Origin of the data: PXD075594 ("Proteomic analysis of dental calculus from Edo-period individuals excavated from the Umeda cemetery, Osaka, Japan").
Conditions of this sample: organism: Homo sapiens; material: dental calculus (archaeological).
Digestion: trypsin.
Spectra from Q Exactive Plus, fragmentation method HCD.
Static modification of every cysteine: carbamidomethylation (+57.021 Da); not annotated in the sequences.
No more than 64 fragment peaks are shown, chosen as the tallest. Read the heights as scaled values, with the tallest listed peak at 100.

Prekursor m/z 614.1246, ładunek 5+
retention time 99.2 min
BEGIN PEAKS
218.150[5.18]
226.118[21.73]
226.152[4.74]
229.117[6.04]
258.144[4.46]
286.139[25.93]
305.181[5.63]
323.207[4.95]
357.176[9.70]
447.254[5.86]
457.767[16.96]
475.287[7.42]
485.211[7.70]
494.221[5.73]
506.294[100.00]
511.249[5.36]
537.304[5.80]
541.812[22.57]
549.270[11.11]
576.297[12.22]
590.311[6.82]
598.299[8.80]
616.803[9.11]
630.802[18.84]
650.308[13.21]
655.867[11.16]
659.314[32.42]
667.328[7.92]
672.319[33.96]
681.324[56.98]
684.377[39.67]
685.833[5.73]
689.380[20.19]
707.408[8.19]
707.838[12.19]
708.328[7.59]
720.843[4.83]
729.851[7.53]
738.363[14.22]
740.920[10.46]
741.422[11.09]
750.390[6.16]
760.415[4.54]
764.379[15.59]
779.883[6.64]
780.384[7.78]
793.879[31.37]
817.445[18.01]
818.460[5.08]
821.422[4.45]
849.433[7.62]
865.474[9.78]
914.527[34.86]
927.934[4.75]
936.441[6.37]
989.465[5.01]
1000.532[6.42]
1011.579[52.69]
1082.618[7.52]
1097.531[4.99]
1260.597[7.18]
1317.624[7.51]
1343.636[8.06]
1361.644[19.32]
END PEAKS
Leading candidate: FAQ[Deamidated]HLLDRDYTPQIGDIAPPKVDVASAK
Probability: 95%
Elemental formula: C138H216N36O43; Theoretical neutral mass: 3065.5822 Da; Share of listed intensity explained: 74%; Bonds covered: 18 of 27; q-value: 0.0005; Measured neutral mass: 3065.587 Da; Residues whose order the peaks leave open: F1-H4, L6-D9, P20-K21, V24-A25, A27-K28
Identified fragments: y10++ at 506.294; b11++ at 681.324; y10 at 1011.579; y14++ at 684.377; y9 at 914.527; b11-H2O++ at 672.319; b13++ at 793.879; internal IGD at 286.139; y11++ at 541.812; internal PQ at 226.118; y7 at 689.380; b11 at 1361.644; b10++ at 630.802; y9++ at 457.767; y13++ at 655.867; b9++ at 549.270; y15++ M+1 at 741.422; y15++ at 740.920; internal GDIA at 357.176; b5 at 598.299; b11-H2O at 1343.636; b4 at 485.211; b12++ at 729.851; y11 at 1082.618; y5 at 475.287; b10 at 1260.597; y6 at 590.311; b16++ at 936.441; internal LD at 229.117; internal PPKVD at 537.304; y3 at 305.181; internal PQIGD at 511.249; y2 at 218.150; b9 at 1097.531; internal PPK at 323.207; b12-H2O++ at 720.843; b16-NH3++ at 927.934; internal PK at 226.152; internal VAS at 258.144